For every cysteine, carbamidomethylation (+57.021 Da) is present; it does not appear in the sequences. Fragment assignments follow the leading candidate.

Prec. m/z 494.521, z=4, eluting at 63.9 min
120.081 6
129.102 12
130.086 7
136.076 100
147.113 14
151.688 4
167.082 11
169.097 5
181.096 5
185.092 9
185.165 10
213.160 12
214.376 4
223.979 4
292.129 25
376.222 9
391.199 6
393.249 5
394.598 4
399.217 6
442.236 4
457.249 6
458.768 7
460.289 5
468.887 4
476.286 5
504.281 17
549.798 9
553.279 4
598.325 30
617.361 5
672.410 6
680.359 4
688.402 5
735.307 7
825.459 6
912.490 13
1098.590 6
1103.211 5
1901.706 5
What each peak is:
y1 147.11
y4 460.29
y6 688.40
y7 825.46
y8 912.49
y10 1098.59
y10^2 549.80
y11^2 598.33
y11^3 399.22
b2 213.16
b3 376.22
b4 504.28
b5 617.36
y1-18 129.10
y1-17 130.09
a2 185.17
a4 476.29
PS-18 internal 167.08
PS internal 185.09
YQ internal 292.13
VYQ internal 391.20
imm Y 136.08
Putative peptide: IVYQIYPSVSHLDQGKK, very high
Molecular formula: C91H143N23O26; Theoretical neutral mass: 1974.0575 Da; Cleavages seen: 11 of 16; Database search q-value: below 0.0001; Measured neutral mass: 1974.055 Da; Order taken from the database: I1-V2, S8-V9, L12-D13, Q14-K16

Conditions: Proteins were digested with trypsin. Fragmentation by HCD; spectra measured on Orbitrap Exploris 480.